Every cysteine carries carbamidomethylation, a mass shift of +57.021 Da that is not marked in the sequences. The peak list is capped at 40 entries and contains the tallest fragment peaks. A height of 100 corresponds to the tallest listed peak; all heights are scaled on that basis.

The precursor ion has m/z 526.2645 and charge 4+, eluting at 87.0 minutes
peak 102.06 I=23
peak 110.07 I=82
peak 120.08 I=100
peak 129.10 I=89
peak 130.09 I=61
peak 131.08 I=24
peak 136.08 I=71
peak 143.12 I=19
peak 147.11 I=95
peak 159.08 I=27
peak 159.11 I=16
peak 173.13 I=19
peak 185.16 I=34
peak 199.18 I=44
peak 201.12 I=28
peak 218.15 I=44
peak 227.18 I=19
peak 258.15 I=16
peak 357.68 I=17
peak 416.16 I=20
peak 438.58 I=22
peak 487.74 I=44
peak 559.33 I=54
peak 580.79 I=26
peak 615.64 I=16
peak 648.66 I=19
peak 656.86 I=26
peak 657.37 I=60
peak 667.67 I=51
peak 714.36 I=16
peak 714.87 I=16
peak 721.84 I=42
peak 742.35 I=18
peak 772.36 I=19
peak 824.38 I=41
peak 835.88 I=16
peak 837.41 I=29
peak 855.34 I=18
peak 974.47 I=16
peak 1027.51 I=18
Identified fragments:
147.11 → y1 +K
218.15 → y2 +A
559.33 → y5 +PMI
837.41 → y7 +YD
974.47 → y8 +H
487.74 → y8²⁺
580.79 → y10²⁺ +SV
615.64 → y16³⁺
648.66 → y17³⁺ +V
667.67 → y18³⁺ +G
159.08 → b2 +TG
258.15 → b3 +V
714.36 → b7
357.68 → b7²⁺
772.36 → b14²⁺
129.10 → y1-H2O
130.09 → y1-NH3
201.12 → y2-NH3
131.08 → a2
416.16 → HYD internal
102.06 → immonium E
110.07 → immonium H
136.08 → immonium Y
Candidate: TGVRQGDEVSVHYDPMIAK
ID confidence: secure
Error: +1.3 ppm
Intensity explained: 63%
Cleavages seen: 10 of 18
Protein's organism: Homo sapiens
Measured neutral mass: 2101.029 Da
Residues the ladder does not order: R4-D7, E8-V9, S10-V11, Y13-D14, P15-I17

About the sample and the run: Organism of origin: Homo sapiens. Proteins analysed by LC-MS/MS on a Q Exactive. Experimental condition: method: Q Exactive, LC-MS/MS. Peptide fragmentation: HCD.